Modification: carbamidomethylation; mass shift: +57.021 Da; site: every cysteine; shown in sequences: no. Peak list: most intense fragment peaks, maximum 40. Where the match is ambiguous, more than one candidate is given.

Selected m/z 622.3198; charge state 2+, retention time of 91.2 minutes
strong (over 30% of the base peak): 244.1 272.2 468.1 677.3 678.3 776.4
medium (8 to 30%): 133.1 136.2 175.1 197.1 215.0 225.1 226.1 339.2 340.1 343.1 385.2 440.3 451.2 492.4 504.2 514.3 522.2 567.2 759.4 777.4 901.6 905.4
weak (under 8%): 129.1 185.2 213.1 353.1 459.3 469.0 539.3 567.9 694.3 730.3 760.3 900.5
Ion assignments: 175.1 [y(1)], 272.2 [y(2)], 385.2 [y(3)], 514.3 [y(4)], 677.3 [y(5)], 776.4 [y(6)], 905.4 [y(7)], 225.1 [b(2)], 339.2 [b(3)], 468.1 [b(4)], 567.2 [b(5)], 730.3 [b(6)], 759.4 [y(6)-NH3], 451.2 [b(4)-NH3], 197.1 [a(2)], 539.3 [a(5)], 136.2 [imm Y], 469.0 [b(4) 13C], 678.3 [y(5) 13C], 760.3 [y(6)-NH3 13C], 777.4 [y(6) 13C]
Ranked matches:
1. (pyro)-QINEVYEIPR, probability 0.99
Mods: cyclisation to pyroglutamate on the N-terminus
Molecular formula: C56H86N14O18
Calculated mass: 1242.6245 Da
Backbone bonds with an ion: 8 of 9
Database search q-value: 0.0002
Protein match: Apolipoprotein B-100 (apoba, A0A8N7T7N7)
Residues: 2403-2412
Precursor neutral mass: 1242.625 Da
Stretches of unproven order: Q1-I2

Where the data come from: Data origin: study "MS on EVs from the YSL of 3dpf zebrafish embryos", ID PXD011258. The biological source of the sample is Danio rerio. Recorded for this sample: material: extracellular vesicles. Protease used: trypsin. Instrument: LTQ Orbitrap (fragmentation by HCD). Fragment m/z values are accurate only to about 0.5.